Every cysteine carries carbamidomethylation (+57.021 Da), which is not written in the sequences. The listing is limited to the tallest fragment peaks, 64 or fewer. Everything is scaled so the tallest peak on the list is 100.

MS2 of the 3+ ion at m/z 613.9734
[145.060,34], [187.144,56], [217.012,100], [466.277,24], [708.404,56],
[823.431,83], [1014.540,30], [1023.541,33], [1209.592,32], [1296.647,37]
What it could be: {"GSNATISGESLN(deam)LEYRK": "probable"}
Elemental formula: C77H126N22O30
Theoretical neutral mass: 1838.9010 Da
Matched intensity: 62%
Cleavages seen: 7 of 16
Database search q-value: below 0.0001
Residues the ladder does not order: G1-S2, N3-I6, G8-E9, S10-L11, L13-E14, Y15-K17
Labelled peaks: 145.060 = b(2), 466.277 = y(3), 708.404 = y(5), 823.431 = y(6), 1023.541 = y(8), 1209.592 = y(10), 1296.647 = y(11)

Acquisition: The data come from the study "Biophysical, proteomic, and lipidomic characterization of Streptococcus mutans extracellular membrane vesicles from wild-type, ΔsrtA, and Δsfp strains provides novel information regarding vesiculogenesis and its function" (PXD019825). The biological source of the sample is Streptococcus mutans serotype C. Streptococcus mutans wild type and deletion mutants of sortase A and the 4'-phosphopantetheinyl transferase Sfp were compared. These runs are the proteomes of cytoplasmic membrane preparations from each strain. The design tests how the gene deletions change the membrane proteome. Experimental condition: material: cytoplasmic membrane; medium: Terleckyj defined medium; genotype: srtA deletion. Digestion of the proteins employed trypsin. The experiment used Q Exactive HF as its mass spectrometer.